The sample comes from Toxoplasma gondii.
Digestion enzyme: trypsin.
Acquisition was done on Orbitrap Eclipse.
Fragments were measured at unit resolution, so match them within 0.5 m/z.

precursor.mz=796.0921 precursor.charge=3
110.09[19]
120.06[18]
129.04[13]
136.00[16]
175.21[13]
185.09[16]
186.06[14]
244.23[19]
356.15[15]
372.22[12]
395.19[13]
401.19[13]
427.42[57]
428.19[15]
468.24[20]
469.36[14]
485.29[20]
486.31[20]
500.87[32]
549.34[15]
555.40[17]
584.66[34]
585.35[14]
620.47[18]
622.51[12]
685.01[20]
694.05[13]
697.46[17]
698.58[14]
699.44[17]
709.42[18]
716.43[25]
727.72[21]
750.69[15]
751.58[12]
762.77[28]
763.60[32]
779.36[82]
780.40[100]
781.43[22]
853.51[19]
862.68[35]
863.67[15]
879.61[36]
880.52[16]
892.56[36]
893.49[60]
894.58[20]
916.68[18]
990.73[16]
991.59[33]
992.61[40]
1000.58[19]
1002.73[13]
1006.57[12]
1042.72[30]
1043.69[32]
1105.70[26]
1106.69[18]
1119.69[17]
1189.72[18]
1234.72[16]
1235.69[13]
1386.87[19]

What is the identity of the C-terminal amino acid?
It is lysine (K).

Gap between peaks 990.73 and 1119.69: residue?
The step is 128.96; glutamate (E) has residue mass 129.04 and matches it.

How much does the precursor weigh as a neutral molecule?
2385.254 Da, found by subtracting 1.00728 from the m/z and multiplying the difference by 3.

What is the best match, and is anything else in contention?
REAEMVHFPAVEGAPPLPTIPK - almost certain, 99%

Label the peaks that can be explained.
immonium H (110.09) | immonium F (120.06) | a_1 or y_1-H2O (129.04) | y_2 (244.23) | b_7(2+) (427.42) | b_4-H2O (468.24) | b_4 (486.31) | b_8(2+) (500.87) | b_9(2+) (549.34) | y_5 (555.40) | y_14(2+) (694.05) | b_6 (716.43) | b_13(2+) (727.72) | b_7 (853.51) | y_8 (862.68) | y_8 isotope (863.67) | b_17(2+) or y_9-NH3 (916.68) | y_10 (990.73) | b_8 (1000.58) | b_19-H2O(2+) or y_19-H2O(2+) (1006.57) | y_11 (1119.69) | y_14 (1386.87)

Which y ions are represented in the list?
y2, y5, y8, y10, y11 and y14.

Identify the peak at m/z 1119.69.
The identity of the m/z 1119.69 peak is y_11: the last 11 residues (EGAPPLPTIPK), charge 1+.